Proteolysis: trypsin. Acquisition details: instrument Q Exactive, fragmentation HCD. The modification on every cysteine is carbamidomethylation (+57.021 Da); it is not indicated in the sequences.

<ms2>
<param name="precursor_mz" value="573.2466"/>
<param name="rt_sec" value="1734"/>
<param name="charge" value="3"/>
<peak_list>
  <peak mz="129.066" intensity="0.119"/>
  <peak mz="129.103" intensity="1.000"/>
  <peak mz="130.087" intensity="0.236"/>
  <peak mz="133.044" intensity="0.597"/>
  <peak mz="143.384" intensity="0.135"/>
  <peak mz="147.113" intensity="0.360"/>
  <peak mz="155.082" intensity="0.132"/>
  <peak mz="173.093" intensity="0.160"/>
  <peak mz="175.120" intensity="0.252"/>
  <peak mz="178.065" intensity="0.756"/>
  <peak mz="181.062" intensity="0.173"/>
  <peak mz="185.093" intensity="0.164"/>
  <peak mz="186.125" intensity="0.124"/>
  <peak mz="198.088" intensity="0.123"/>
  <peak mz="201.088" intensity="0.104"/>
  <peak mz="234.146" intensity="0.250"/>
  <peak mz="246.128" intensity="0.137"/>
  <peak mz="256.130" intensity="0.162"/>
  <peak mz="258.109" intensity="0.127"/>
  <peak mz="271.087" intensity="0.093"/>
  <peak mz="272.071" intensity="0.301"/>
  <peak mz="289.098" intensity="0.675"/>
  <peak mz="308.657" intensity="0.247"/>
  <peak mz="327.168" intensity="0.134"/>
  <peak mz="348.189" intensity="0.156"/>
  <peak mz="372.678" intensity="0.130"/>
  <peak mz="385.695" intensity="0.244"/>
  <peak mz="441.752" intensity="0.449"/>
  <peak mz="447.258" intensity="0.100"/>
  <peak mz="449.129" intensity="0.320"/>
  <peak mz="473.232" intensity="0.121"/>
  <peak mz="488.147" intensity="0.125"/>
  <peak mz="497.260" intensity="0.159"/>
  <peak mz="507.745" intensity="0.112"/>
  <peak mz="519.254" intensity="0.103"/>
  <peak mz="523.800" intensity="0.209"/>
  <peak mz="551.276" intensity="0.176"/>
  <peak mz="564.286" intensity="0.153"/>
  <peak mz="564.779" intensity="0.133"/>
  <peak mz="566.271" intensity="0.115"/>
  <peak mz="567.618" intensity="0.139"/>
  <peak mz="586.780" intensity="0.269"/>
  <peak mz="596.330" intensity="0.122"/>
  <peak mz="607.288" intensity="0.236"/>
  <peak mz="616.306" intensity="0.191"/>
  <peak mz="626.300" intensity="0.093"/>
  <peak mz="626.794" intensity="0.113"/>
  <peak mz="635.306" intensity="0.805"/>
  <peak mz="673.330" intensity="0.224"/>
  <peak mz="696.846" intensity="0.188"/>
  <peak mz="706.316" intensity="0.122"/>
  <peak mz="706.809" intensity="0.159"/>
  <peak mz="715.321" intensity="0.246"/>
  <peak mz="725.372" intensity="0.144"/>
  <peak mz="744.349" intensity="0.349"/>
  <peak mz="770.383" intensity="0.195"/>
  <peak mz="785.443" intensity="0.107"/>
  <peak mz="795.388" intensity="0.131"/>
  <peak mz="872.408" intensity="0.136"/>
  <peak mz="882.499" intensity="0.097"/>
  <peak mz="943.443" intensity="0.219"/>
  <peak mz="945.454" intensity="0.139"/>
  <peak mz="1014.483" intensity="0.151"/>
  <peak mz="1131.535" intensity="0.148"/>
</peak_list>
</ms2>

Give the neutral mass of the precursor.
The neutral mass is 1716.718 Da, from (m/z − 1.00728) × 3.

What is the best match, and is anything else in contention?
CQCPSAAAQHCVNSK (prob. 99%)

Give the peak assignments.
147.11,y1 +K
234.15,y2 +S
348.19,y3 +N
447.26,y4 +V
607.29,y5 +C
744.35,y6 +H
372.68,y6^2
872.41,y7 +Q
943.44,y8 +A
1014.48,y9 +A
507.75,y9^2
586.78,y11^2 +SA
635.31,y12^2 +P
715.32,y13^2 +C
289.10,b2 +CQ
449.13,b3 +C
129.10,y1-H2O
130.09,y1-NH3
626.30,y12-H2O^2
626.79,y12-NH3^2
706.32,y13-H2O^2
706.81,y13-NH3^2
271.09,b2-H2O
272.07,b2-NH3
133.04,a1
185.09,internal-PS
256.13,internal-PSA
327.17,internal-PSAA

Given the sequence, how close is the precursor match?
Calculated m/z 573.2450 implies an error of +2.9 ppm.